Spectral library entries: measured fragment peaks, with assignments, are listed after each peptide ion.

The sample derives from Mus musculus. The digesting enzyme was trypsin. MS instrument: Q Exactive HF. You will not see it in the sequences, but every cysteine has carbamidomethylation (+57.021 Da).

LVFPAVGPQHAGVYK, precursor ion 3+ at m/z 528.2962
1) 110.071 ... 4 imm H
2) 115.087 ... 4
3) 120.081 ... 69 imm F
4) 129.102 ... 19 y1-H2O
5) 130.086 ... 4 y1-NH3
6) 134.993 ... 5
7) 136.076 ... 14 imm Y
8) 141.102 ... 29 internal PA-CO
9) 143.349 ... 4
10) 147.112 ... 24 y1
11) 167.378 ... 4
12) 169.097 ... 37 internal PA
13) 185.165 ... 100 a2
14) 201.124 ... 14
15) 213.159 ... 54 b2
16) 213.478 ... 33
17) 215.139 ... 5
18) 217.133 ... 5 internal FP-CO
19) 226.118 ... 4 internal PQ
20) 243.135 ... 4
21) 245.128 ... 19 internal FP
22) 268.165 ... 13 internal PAV
23) 310.176 ... 13 y2
24) 316.165 ... 14 internal FPA
25) 387.241 ... 4
26) 408.556 ... 34 y12+++
27) 415.222 ... 4
28) 450.240 ... 14 y8++
29) 457.172 ... 5
30) 478.752 ... 27 y9++
31) 482.108 ... 4
32) 537.301 ... 4 y5
33) 563.803 ... 21 y11++
34) 612.330 ... 49 y12++
35) 674.360 ... 14 y6
36) 685.864 ... 7 y13++
37) 899.468 ... 16 y8
38) 956.495 ... 36 y9
39) 1055.560 ... 16 y10
40) 1126.598 ... 15 y11
Match confidence: confident, 99%